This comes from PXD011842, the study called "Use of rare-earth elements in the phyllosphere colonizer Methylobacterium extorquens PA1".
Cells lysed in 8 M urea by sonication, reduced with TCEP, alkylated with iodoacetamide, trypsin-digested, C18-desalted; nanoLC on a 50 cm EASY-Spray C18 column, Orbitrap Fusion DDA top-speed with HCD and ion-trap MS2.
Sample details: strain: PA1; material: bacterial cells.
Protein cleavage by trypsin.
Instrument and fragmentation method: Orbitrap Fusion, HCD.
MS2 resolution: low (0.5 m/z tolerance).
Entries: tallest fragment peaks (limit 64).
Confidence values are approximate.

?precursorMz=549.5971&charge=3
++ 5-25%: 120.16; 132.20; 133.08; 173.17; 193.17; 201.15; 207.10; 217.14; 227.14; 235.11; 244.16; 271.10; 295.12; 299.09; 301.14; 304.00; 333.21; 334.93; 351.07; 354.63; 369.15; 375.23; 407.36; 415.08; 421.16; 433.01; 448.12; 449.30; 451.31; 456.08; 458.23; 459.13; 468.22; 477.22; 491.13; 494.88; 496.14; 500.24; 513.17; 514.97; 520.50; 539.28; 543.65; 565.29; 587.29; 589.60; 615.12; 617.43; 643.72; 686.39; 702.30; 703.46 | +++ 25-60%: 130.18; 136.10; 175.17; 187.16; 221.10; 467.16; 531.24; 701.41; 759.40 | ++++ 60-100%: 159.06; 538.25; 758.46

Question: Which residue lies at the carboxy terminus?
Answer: Arginine [R].

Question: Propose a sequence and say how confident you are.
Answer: WNFLAAWGYAYER
Confidence: almost certain, 99%

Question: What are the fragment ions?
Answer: 120.16: imm. F; 136.10: imm. Y; 159.06: imm. W; 175.17: y1; 301.14: b2; 304.00: y2; 448.12: b3; 467.16: y3; 468.22: y3 13C; 538.25: y4; 539.28: y4 13C; 701.41: y5; 702.30: y5 13C; 703.46: b6; 758.46: y6; 759.40: y6 13C

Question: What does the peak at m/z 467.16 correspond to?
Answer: mz=467.16; ion=y3; description=the last 3 residues (YER), charge 1+